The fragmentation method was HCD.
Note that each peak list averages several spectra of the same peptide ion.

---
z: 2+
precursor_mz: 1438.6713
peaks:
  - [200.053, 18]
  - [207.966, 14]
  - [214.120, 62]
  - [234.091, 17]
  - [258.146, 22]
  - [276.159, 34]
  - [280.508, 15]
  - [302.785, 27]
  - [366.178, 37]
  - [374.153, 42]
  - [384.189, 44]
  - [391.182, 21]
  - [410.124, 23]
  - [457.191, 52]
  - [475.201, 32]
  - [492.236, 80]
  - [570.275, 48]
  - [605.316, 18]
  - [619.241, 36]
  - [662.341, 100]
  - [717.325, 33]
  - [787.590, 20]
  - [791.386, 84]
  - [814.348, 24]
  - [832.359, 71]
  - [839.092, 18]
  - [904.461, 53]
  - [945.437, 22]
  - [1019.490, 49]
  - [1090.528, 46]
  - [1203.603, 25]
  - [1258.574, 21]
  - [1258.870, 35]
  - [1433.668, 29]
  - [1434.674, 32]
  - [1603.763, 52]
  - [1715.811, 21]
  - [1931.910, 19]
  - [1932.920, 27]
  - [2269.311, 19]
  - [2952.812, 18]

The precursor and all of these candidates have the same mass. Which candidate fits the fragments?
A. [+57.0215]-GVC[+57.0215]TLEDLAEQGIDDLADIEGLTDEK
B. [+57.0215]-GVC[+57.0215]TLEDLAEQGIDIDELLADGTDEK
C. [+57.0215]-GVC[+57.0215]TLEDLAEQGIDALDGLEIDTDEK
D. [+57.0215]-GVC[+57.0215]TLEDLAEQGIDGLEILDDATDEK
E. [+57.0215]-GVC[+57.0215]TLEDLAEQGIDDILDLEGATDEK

Answer: A

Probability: 0.99
Fragment assignments:
214.120 b2
258.146 y2-H2O
276.159 y2
374.153 b3
391.182 y3
457.191 b4-H2O
475.201 b4
492.236 y4
570.275 b5-H2O
605.316 y5
662.341 y6
717.325 b6
791.386 y7
814.348 b7-H2O
832.359 b7
904.461 y8
945.437 b8
1019.490 y9
1090.528 y10
1203.603 y11
1433.668 y13
1434.674 y13 isotope
1603.763 y15
1931.910 y18
1932.920 y18 isotope